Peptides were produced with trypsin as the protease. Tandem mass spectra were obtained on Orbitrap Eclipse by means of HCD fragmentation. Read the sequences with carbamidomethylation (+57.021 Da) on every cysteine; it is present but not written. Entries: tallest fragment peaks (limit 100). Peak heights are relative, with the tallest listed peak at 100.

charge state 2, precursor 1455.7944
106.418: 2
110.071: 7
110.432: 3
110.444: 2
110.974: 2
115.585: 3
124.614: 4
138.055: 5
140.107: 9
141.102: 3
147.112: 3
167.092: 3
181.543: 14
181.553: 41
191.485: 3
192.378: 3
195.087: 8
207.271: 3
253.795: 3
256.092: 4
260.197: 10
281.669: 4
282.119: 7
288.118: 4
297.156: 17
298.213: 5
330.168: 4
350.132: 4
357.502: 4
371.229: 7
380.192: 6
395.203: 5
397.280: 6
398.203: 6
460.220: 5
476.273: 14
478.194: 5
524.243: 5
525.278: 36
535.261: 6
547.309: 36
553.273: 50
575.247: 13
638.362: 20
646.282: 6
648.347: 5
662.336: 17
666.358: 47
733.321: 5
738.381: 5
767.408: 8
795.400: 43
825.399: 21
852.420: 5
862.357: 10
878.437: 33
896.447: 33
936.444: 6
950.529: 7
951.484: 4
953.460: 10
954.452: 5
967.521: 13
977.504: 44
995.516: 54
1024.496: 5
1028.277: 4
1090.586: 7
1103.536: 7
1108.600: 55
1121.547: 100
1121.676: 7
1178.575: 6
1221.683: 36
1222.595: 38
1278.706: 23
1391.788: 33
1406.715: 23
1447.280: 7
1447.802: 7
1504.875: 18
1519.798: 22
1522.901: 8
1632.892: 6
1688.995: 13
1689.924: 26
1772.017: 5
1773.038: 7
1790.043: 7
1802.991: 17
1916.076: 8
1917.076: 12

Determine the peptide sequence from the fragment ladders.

Given a precursor m/z of 1455.7944 and a charge of 2+, the neutral mass equals 2909.574 Da.

Here is the y series, read from the C-terminus and starting from water plus a proton (19.018):
y1 147.112: +128.094 = K
y2 260.197: +113.085 = L/I
y4 476.273: +216.076 = a gap consistent with D + T, or E + S
y5 547.309: +71.036 = A
y6 662.336: +115.027 = D
y7 825.399: +163.063 = Y
y8 953.460: +128.061 = Q
y9 1024.496: +71.036 = A
y10 1121.547: +97.051 = P
y11 1222.595: +101.048 = T
y? 1406.715: +184.120 = a gap consistent with A + L/I
y? 1519.798: +113.083 = L/I
y? 1632.892: +113.094 = L/I
y? 1802.991: +170.099 = a gap consistent with A + V, or G + L/I
y? 1916.076: +113.085 = L/I
Gap between the last y ion and the whole peptide (MH+): 994.51 = an open gap

Series: b; read from: N-terminus; start: a proton (1.007):
b? 553.273: +552.266 = an open gap
b? 666.358: +113.085 = L/I
b? 795.400: +129.042 = E
b? 896.447: +101.047 = T
b? 995.516: +99.069 = V
b? 1108.600: +113.084 = L/I
b? 1221.683: +113.083 = L/I
b? 1278.706: +57.023 = G
b? 1391.788: +113.082 = L/I
b? 1504.875: +113.087 = L/I
b? 1688.995: +184.120 = a gap consistent with A + L/I
b? 1790.043: +101.048 = T

Reading, N- to C-terminus: (552.266 Da)LETVLLGLL(184.120 Da)TPAQYDA(216.076 Da)LK (unresolved stretches are given as masses). L is written for L/I.

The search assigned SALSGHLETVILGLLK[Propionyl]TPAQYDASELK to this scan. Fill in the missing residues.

552.266: SALSGH, 552.266 by calculation
184.120: K[Propionyl], 184.121 by calculation
216.076: SE, 216.075 by calculation
Peptide mass: 2909.575 Da (calculated).

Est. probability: 90%
Ion assignments: y1 at 147.112, y2 at 260.197, y4 at 476.273, y5 at 547.309, y6 at 662.336, y7 at 825.399, y8 at 953.460, y9 at 1024.496, y10 at 1121.547, y11 at 1222.595, y12 at 1406.715, y13 at 1519.798, y14 at 1632.892, y16 at 1802.991, y17 at 1916.076, b6 at 553.273, b7 at 666.358, b8 at 795.400, b9 at 896.447, b10 at 995.516, b11 at 1108.600, b12 at 1221.683, b13 at 1278.706, b14 at 1391.788, b15 at 1504.875, b16 at 1688.995, b17 at 1790.043, y3-H2O at 371.229, y10-H2O at 1103.536, b5-H2O at 398.203, b6-H2O at 535.261, b7-H2O at 648.347, b9-H2O at 878.437, b10-H2O at 977.504, b11-H2O at 1090.586, b17-H2O at 1772.017, a6 at 525.278, a7 at 638.362, a8 at 767.408, a10 at 967.521, parent-NH3^2+ at 1447.280, internal GH-CO at 167.092, internal GH at 195.087, internal SGH at 282.119, internal ASE at 288.118, internal PAQ at 297.156, internal LK[Propionyl] at 298.213, internal ETV at 330.168, internal HLE at 380.192, internal LSGH at 395.203, internal ILGL at 397.280, internal PAQY at 460.220, internal AQYD at 478.194, internal PAQYD at 575.247, internal PAQYDA at 646.282, H immonium at 110.071, y17 M+1 at 1917.076